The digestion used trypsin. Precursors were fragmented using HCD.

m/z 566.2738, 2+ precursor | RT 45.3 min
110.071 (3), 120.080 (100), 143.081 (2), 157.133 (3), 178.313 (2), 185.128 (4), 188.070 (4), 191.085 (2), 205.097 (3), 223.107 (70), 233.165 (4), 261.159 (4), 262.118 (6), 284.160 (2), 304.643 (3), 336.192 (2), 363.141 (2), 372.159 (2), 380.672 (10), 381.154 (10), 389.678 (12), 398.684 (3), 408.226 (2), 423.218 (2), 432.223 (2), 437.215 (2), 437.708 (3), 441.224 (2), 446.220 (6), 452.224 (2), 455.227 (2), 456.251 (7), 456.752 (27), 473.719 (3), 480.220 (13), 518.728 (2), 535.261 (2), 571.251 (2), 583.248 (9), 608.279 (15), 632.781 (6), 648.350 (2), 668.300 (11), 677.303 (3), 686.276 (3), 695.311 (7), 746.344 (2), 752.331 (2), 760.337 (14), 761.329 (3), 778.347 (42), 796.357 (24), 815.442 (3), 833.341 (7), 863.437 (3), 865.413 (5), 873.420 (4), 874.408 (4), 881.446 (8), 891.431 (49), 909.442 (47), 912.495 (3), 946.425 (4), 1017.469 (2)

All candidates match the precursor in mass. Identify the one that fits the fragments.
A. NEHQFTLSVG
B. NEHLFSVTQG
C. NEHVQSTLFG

The answer is C, NEHVQSTLFG. The counts of b and y ions that match are 1 for A, 1 for B and 11 for C.

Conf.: 99%
Annotation:
m/z 110.071: H immonium
m/z 120.080: F immonium
m/z 205.097: y2-H2O
m/z 223.107: y2
m/z 233.165: int. LF-CO
m/z 261.159: int. LF
m/z 304.643: b5²⁺
m/z 336.192: y3
m/z 363.141: b3-H2O
m/z 381.154: b3
m/z 389.678: b7-H2O²⁺
m/z 398.684: b7²⁺
m/z 446.220: b8-H2O²⁺
m/z 452.224: a4
m/z 455.227: b8²⁺
m/z 480.220: b4
m/z 608.279: b5
m/z 677.303: b6-H2O
m/z 695.311: b6
m/z 778.347: b7-H2O
m/z 796.357: b7
m/z 881.446: a8
m/z 891.431: b8-H2O
m/z 909.442: b8